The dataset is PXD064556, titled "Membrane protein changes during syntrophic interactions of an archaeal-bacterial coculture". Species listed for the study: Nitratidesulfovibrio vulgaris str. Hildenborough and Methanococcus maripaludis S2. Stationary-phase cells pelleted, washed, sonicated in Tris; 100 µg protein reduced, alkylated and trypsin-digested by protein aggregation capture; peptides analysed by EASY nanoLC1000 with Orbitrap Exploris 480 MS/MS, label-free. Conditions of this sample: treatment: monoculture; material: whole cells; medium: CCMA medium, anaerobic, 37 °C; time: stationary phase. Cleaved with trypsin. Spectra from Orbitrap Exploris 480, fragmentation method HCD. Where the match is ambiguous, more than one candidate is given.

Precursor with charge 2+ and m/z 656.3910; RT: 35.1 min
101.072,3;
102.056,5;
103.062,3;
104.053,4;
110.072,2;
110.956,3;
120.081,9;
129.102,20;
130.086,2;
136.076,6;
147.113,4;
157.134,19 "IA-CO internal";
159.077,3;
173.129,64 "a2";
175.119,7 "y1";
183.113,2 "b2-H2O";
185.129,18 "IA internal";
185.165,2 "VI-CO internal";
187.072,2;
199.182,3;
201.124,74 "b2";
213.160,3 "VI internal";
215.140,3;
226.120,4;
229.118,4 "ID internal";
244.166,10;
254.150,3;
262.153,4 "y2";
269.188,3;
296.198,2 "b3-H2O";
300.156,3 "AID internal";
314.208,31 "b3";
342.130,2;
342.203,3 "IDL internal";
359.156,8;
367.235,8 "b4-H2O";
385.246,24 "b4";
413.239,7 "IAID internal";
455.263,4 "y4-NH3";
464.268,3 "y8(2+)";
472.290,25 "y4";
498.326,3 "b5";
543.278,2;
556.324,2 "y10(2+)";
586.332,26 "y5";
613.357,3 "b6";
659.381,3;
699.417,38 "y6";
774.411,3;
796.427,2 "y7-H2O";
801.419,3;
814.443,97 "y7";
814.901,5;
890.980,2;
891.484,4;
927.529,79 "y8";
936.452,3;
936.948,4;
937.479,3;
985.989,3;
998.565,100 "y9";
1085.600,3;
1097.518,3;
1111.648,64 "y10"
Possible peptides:
- TVIAIDLNPLSR [secure, 99%]
Modifications: none
Formula: C58H102N16O18
Error: +8.9 ppm
Intensity explained: 84%
Bond coverage: 9 of 11
Protein match: 4-phosphopantoate--beta-alanine ligase (MMP1306, Q6LXP3)
Taxon: Methanococcus maripaludis